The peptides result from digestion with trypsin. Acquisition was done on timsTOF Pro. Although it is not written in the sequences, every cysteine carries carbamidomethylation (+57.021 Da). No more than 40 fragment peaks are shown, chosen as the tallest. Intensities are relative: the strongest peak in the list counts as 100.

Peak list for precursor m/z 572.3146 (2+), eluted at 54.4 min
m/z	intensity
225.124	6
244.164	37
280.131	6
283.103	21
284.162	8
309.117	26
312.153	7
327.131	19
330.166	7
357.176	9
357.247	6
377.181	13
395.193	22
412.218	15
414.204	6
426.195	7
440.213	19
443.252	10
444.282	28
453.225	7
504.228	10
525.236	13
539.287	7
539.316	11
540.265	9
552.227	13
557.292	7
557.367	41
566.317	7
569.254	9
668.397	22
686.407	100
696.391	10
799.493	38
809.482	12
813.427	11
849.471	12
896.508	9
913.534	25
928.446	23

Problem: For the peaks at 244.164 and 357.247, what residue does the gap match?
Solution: Observed difference: 113.083. Matching residue: leucine or isoleucine (L/I). Residue mass: 113.084.

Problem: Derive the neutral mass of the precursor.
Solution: 1142.615 Da, found by subtracting 1.00728 from the m/z and multiplying the difference by 2.

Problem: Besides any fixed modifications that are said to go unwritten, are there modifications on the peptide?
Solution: No, none to report.

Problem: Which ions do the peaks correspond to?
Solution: {"244.164": "y2", "312.153": "ELS-H2O internal", "327.131": "b3-H2O", "330.166": "ELS internal", "357.176": "NLE internal", "357.247": "y3", "440.213": "b4-H2O", "443.252": "LELS internal", "444.282": "y4", "557.367": "y5", "569.254": "b5-H2O", "668.397": "y6-H2O", "686.407": "y6", "799.493": "y7", "896.508": "y8-NH3", "913.534": "y8"}

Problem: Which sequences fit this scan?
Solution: ETNLELSLPK 99%

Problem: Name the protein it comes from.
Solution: Angiotensinogen (LOC113057014, A0A6P6L5F8, Carassius auratus), residues 346 to 355 (shared; other genes: 6).